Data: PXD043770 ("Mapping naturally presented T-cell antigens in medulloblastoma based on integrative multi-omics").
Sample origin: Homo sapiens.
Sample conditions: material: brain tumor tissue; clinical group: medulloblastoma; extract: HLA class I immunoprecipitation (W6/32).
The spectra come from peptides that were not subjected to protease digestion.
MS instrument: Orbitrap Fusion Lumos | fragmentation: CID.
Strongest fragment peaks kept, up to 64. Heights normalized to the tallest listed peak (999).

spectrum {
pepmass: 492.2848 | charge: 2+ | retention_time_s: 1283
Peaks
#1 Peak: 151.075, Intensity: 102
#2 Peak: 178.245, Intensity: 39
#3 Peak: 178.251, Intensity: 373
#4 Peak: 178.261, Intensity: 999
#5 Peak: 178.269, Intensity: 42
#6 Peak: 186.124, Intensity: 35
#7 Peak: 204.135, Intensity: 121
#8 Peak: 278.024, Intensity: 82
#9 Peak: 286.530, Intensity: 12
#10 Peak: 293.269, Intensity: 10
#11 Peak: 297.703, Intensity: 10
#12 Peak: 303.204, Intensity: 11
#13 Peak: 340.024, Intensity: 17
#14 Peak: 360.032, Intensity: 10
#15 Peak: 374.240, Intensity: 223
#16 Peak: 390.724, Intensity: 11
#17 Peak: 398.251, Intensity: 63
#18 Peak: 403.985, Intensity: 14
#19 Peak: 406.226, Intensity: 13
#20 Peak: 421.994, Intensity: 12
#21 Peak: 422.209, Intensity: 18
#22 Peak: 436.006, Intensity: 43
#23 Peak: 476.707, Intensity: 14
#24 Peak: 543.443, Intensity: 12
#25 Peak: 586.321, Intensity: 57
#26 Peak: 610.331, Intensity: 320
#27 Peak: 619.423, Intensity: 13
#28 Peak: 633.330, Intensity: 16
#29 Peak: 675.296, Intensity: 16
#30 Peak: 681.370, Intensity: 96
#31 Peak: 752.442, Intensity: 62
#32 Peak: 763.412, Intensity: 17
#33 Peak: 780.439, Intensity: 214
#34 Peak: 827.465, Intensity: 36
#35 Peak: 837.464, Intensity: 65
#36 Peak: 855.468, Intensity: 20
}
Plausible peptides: {"RAAVPDAVGK": "almost certain"}
Modified residues: none; Error: -0.9 ppm; Explained intensity: 41%; Bonds covered: 6 of 9; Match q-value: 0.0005; Observed mass: 982.555 Da; Residues whose order the peaks leave open: A2-V4, P5-D6
Peak annotations:
y2-18	186.12
y2	204.14
y3	303.20
y4	374.24
b8(2+)	390.72
b4	398.25
y6	586.32
b6	610.33
b7	681.37
a8	752.44
b8-17	763.41
b8	780.44
y9	827.47
b9	837.46